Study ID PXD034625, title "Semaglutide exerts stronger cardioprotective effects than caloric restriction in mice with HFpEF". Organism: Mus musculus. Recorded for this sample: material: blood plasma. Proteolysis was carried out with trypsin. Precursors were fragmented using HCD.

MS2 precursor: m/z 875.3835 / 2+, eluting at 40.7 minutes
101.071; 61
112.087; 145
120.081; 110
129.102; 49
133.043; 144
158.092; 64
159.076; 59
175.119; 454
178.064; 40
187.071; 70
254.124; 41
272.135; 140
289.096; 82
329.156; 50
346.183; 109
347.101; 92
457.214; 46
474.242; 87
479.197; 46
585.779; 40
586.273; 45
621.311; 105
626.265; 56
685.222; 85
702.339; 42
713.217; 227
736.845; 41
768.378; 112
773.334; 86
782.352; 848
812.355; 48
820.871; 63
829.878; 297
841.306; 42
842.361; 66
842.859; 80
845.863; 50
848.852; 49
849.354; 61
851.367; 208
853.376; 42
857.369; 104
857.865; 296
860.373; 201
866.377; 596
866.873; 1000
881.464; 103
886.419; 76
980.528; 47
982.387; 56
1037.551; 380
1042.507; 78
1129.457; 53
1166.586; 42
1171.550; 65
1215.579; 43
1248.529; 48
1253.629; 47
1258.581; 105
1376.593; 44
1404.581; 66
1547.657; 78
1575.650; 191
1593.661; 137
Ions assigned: -
Proposed sequence: none found